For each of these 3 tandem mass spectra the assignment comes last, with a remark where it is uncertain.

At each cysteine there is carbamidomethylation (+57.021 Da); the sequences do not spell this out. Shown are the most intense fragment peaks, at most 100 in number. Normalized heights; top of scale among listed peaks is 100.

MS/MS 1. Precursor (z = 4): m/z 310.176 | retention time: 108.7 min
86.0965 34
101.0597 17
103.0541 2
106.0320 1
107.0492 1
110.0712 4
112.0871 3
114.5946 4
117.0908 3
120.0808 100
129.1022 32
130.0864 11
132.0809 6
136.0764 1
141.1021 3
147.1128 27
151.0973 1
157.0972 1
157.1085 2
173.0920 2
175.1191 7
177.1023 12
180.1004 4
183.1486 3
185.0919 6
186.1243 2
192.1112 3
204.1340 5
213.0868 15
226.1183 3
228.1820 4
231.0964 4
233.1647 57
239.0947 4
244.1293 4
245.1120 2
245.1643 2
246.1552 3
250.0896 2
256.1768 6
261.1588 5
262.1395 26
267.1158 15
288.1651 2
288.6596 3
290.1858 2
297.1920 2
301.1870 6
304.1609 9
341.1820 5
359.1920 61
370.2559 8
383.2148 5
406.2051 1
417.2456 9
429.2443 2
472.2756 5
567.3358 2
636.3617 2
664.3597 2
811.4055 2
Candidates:
* SPLKDEAIHAR via the M+1 peak	0.55
Assigned peaks: immonium L/I at 86.0965, immonium H at 110.0712, immonium R-NH3 at 112.0871, a_2 at 157.0972, y_1-H2O at 157.1085, y_1 at 175.1191, b_2 at 185.0919, y_3 2+ at 192.1112, y_2 at 246.1552, y_10 4+ at 288.1651, y_3 at 383.2148, y_7 2+ at 406.2051, y_5 at 567.3358, y_7 at 811.4055

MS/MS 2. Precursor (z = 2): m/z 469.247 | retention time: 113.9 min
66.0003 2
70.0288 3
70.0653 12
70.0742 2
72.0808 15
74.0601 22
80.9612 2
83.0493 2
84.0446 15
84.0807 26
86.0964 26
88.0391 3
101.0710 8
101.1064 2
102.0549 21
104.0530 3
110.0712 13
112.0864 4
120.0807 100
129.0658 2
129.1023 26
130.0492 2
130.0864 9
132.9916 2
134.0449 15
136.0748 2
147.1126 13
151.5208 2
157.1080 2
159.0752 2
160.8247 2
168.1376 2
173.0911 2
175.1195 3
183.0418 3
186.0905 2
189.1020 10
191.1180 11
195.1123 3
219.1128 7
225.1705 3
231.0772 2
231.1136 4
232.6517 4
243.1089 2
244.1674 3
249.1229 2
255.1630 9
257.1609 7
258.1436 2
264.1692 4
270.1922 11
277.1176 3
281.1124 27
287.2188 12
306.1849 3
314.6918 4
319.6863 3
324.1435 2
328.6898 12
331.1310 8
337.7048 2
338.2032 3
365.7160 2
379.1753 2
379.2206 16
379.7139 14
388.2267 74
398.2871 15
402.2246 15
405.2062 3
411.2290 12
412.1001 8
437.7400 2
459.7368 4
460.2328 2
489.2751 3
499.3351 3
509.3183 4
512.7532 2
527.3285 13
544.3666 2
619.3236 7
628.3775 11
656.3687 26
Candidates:
* RLKEEFD via the M+1 peak	0.90
Modifications: none; Theoretical neutral mass: 935.4712 Da; Intensity explained: 48%; Protein match: DNA ligase (ligA, A0A7K1P1I3)
Assigned peaks: immonium E-H2O at 84.0446, immonium K-NH3 at 84.0807, immonium L/I at 86.0964, immonium D at 88.0391, immonium K at 101.1064, immonium E at 102.0549, immonium R-NH3 at 112.0864, immonium F at 120.0807, y_1 at 134.0449, b_4-H2O 2+ at 255.1630, b_4 2+ at 264.1692, b_2 at 270.1922, y_2 at 281.1124, b_5-H2O 2+ at 319.6863, b_5 2+ at 328.6898, b_3 at 398.2871, b_6 2+ at 402.2246, precursor-H2O 2+ at 459.7368, precursor-NH3 2+ at 460.2328, a_4 at 499.3351, b_4-H2O at 509.3183, b_4 at 527.3285, a_5 at 628.3775, b_5 at 656.3687

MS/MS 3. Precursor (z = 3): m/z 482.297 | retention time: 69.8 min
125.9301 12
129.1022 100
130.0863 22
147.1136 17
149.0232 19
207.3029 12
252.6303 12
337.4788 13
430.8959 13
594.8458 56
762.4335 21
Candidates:
* KKPLIASVNFSLK	0.35
Assigned peaks: b_2 2+ at 129.1022, y_1-NH3 at 130.0863, y_1 at 147.1136, y_11 2+ at 594.8458

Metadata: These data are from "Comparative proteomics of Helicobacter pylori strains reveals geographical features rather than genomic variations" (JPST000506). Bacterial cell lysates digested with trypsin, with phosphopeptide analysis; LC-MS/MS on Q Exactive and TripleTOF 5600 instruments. Experimental condition: organism: Helicobacter pylori. enzyme=trypsin.